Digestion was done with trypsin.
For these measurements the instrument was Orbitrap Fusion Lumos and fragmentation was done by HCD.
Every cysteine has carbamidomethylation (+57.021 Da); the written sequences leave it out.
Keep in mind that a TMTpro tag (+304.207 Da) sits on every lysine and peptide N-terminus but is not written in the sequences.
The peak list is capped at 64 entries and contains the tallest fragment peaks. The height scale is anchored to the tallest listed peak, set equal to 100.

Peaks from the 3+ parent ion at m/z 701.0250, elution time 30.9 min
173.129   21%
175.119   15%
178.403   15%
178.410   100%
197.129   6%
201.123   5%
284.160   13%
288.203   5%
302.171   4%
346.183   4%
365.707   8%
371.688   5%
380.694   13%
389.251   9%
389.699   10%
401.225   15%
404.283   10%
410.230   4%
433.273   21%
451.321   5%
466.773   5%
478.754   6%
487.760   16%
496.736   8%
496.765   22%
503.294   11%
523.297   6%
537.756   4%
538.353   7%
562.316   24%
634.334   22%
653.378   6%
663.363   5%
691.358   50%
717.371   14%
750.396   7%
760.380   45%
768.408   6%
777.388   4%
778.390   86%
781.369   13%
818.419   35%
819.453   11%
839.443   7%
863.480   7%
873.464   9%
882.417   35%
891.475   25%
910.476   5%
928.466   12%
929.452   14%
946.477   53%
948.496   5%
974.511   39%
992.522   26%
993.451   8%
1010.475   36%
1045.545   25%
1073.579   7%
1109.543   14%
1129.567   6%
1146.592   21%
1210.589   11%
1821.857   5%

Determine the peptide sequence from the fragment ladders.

Neutral mass 2100.053 Da (precursor m/z 701.0250, 3+).

y ions, from the C-terminus, starting at water plus a proton (19.018):
y1 175.119: +156.101 = R
y2 288.203: +113.084 = L/I
y3 389.251: +101.048 = T
y4 503.294: +114.043 = N
y5 634.334: +131.040 = M
y6 781.369: +147.035 = M(+15.99)
y7 882.417: +101.048 = T
y8 1010.475: +128.058 = Q
y9 1109.543: +99.068 = V
y10 1210.589: +101.046 = T
Gap from the last y ion to MH+: 890.47 = an unassigned stretch

With a proton (1.007) as the starting point, the b ladder from the N-terminus reads:
b1 433.273: +432.266 = Q with the terminal +304.21
b2 562.316: +129.043 = E
b3 691.358: +129.042 = E
b4 778.390: +87.032 = S
b5 891.475: +113.085 = L/I
b6 992.522: +101.047 = T

The peptide comes out as QEESITVQTM(+15.99)MNTLR, calculated mass 2100.052 Da. The ladders do not distinguish L from I.

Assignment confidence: 95%
Matched peaks: y1 +R at 175.12, y2 +L at 288.20, y3 +T at 389.25, y4 +N at 503.29, y5 +M at 634.33, y6 +M(+15.99) at 781.37, y7 +T at 882.42, y8 +Q at 1010.48, y9 +V at 1109.54, y10 +T at 1210.59, b1 +Q at 433.27, b2 +E at 562.32, b3 +E at 691.36, b4 +S at 778.39, b5 +I at 891.48, b6 +T at 992.52, y6-CH4SO at 717.37, y7-CH4SO at 818.42, y8-CH4SO at 946.48, y8-NH3 at 993.45, y8-H2O++ at 496.74, y9-CH4SO at 1045.55, y10-CH4SO at 1146.59, b4-H2O at 760.38, b5-H2O at 873.46, b6-H2O at 974.51, b7-H2O at 1073.58, a3 at 663.36, a4 at 750.40, a5 at 863.48, int SI-CO at 173.13, int SI at 201.12, int SIT-H2O at 284.16, int SIT at 302.17